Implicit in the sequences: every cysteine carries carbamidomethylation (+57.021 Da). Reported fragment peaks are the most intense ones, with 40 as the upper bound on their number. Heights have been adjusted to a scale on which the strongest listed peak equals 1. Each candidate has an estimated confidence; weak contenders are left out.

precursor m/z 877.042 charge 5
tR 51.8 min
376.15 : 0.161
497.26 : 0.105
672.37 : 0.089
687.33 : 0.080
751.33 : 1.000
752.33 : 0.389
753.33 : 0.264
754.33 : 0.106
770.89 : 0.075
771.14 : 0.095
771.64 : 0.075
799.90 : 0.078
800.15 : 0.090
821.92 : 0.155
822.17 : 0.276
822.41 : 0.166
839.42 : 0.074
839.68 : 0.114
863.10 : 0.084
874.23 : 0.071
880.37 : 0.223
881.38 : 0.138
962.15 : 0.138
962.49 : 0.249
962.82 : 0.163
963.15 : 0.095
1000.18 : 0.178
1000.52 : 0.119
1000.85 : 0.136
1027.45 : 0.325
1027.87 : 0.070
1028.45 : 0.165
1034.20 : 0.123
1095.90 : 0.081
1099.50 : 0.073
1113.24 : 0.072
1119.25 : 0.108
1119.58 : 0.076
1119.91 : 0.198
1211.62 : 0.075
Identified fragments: 751.33 = y7; 752.33 = y7 13C; 1027.45 = y9; 962.49 = b26(3+); 880.37 = y8; 1000.18 = b27(3+); 376.15 = y7(2+); 881.38 = y8 13C; 1000.52 = b9-H2O; 497.26 = b4
Plausible peptides:
- IHFVLSSYAPIISAEKAYHEQLSVAEITNAAFEPASM(+15.99)MAK: 30%
- IHFVLSSYAPIISAEKAYHEQLSVAEITNAAFEPASMM(+15.99)AK: 30%
- anything else: 40%
The doubt is over which residue is modified.
Precursor neutral mass: 4380.174 Da

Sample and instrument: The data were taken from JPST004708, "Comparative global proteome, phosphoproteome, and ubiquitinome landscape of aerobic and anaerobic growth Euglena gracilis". Source organism: Euglena gracilis. Sample conditions: strain: NIES-48; material: cells; treatment: anaerobic (sealed, dark, no shaking, 2 days); medium: nitrogen-free modified Cramer-Myers medium pH 3.5; extract: K-epsilon-GG ubiquitin remnant peptide enrichment; method: timsTOF HT, 60 min gradient, DDA. Digestion enzyme: trypsin. The fragment scans are low resolution (about ±0.5 m/z).